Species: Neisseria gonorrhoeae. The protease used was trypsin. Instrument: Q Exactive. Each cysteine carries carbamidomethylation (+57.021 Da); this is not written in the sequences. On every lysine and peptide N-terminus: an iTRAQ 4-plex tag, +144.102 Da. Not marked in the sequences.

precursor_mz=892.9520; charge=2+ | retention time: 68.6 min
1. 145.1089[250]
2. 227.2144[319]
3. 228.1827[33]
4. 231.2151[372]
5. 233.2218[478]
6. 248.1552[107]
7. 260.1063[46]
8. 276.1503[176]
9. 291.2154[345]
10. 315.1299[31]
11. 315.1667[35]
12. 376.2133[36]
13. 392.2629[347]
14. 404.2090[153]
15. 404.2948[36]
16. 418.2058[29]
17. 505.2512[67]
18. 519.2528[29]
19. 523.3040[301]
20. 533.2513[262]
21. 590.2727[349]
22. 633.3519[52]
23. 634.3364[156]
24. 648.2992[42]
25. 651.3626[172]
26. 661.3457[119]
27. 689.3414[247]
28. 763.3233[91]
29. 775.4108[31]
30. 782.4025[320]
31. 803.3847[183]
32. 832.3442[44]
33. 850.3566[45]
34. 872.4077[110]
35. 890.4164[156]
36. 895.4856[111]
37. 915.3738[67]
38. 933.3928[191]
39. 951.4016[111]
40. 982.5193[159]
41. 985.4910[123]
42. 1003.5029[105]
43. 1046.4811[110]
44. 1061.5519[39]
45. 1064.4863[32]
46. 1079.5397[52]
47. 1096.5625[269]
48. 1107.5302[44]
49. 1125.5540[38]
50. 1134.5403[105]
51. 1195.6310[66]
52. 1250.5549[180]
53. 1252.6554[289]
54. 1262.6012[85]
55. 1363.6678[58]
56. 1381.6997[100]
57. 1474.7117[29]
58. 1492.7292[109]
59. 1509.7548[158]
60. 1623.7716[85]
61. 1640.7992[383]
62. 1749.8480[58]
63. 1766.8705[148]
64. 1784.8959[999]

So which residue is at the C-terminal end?
Lysine, symbol K.

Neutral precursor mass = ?
The calculation (m/z − 1.00728) × 2 returns 1783.889 Da.

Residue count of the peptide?
13 residues in total.

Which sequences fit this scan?
MQEGVNSLMQMTK
Estimated probability: 99%
Other possibilities: none

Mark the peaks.
145.1089 (cleaved tag), 248.1552 (a1), 260.1063 (MQ internal), 276.1503 (b1), 291.2154 (y1), 315.1299 (QEG internal), 315.1667 (NSL internal), 376.2133 (a2), 392.2629 (y2), 404.2090 (b2), 505.2512 (a3), 523.3040 (y3), 533.2513 (b3), 590.2727 (b4), 633.3519 (y4-H2O), 634.3364 (y4-NH3), 651.3626 (y4), 661.3457 (a5), 689.3414 (b5), 782.4025 (y5), 803.3847 (b6), 872.4077 (b7-H2O), 890.4164 (b7), 895.4856 (y6), 982.5193 (y7), 985.4910 (b8-H2O), 1003.5029 (b8), 1079.5397 (y8-NH3), 1096.5625 (y8), 1134.5403 (b9), 1195.6310 (y9), 1252.6554 (y10), 1262.6012 (b10), 1381.6997 (y11), 1492.7292 (y12-NH3), 1509.7548 (y12), 1784.8959 (prec)

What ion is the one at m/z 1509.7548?
The peak at m/z 1509.7548 comes from y12, that is, the last 12 residues (QEGVNSLMQMTK), charge 1+.

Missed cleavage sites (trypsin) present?
No, none.

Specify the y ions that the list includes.
y1, y2, y3, y4, y5, y6, y7, y8, y9, y10, y11 and y12.

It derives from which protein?
Acetyl-coenzyme A carboxylase carboxyl transferase subunit beta (accD, A0A1D3FHV9), residues 171 to 183 (other genes whose proteins hold it: 1).